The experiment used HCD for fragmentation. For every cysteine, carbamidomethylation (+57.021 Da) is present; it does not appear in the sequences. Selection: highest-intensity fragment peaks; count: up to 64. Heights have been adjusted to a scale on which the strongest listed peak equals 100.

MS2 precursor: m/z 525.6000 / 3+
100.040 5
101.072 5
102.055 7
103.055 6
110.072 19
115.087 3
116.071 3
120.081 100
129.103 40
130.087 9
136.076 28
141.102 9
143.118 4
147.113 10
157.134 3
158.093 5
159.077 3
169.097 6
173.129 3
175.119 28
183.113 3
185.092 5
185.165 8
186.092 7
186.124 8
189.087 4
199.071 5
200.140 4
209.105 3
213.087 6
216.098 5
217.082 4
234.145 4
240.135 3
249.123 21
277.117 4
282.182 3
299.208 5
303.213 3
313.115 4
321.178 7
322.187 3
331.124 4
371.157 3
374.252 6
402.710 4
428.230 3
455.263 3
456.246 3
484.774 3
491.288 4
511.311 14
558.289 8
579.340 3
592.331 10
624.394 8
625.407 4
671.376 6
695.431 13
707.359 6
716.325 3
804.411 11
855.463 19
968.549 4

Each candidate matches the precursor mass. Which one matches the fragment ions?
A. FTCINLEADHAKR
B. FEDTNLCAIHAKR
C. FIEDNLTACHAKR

FEDTNLCAIHAKR, choice B.

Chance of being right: 90%
Fragment assignments:
  102.055 imm. E
  110.072 imm. H
  120.081 imm. F
  158.093 y1-NH3
  175.119 y1
  189.087 DT-CO internal
  199.071 DT-H2O internal
  200.140 AK internal
  209.105 HA internal
  216.098 TN internal
  217.082 DT internal
  249.123 a2
  277.117 b2
  303.213 y2
  313.115 DTN-H2O internal
  322.187 AIH internal
  331.124 DTN internal
  374.252 y3
  428.230 y7 2+
  484.774 y8 2+
  511.311 y4
  592.331 y10 2+
  624.394 y5
  695.431 y6
  855.463 y7
  968.549 y8